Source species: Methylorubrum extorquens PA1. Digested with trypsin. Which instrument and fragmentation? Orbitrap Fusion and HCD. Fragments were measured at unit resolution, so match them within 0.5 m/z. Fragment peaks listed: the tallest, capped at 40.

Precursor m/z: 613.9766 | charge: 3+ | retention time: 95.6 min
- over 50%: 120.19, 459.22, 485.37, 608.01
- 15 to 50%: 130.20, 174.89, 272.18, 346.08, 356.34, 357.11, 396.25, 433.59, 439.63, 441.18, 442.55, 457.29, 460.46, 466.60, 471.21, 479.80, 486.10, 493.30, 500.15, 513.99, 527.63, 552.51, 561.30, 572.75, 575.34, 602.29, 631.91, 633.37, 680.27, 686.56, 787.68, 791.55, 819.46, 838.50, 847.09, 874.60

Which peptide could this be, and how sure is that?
{"[Gln->pyro-Glu]-QLHVDGWFSTNILGNR": "99%"}

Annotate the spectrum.
  120.19 immonium F
  272.18 y2-NH3
  346.08 y3
  459.22 y4
  527.63 b9^2+
  608.01 precursor-H2O^3+
  633.37 b6
  686.56 y6
  787.68 y7
  819.46 b7
  874.60 y8